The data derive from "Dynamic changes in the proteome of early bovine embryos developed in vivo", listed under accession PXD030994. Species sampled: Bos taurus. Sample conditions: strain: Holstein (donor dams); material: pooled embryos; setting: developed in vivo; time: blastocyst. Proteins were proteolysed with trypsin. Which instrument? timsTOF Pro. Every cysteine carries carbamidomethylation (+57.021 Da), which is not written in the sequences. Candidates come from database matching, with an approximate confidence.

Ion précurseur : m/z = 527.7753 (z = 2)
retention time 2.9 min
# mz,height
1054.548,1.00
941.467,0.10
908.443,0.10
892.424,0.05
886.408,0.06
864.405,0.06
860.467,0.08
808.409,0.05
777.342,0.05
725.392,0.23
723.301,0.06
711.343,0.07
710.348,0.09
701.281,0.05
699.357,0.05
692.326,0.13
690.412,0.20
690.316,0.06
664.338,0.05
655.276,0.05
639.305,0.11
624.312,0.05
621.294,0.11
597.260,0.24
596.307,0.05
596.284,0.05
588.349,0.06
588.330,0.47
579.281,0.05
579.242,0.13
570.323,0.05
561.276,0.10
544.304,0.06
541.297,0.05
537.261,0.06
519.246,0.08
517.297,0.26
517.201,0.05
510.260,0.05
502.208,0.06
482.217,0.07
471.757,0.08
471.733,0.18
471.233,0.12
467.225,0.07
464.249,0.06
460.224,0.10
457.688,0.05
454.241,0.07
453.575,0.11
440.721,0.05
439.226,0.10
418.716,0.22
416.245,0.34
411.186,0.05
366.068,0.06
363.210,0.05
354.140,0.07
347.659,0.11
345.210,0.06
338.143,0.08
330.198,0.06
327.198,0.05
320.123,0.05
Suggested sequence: LSEHATAPTK (99%)
PTMs: none
Formula: C45H75N13O16
Monoisotopic mass: 1053.5455 Da
Error: -8.9 ppm
Explained intensity: 54%
Backbone bonds with an ion: 7 of 9
Order not shown by the fragments: S2-E3, P8-T9
Fragment matches:
327.198	y3-H2O
338.143	int EHA
345.210	y3
354.140	int SEH
416.245	y4
418.716	y8-H2O 2+
439.226	a4
467.225	b4
471.233	y9 2+
517.297	y5
570.323	y6-H2O
588.330	y6
621.294	b6-H2O
639.305	b6
692.326	b7-H2O
710.348	b7
725.392	y7
908.443	b9
941.467	y9
1054.548	precursor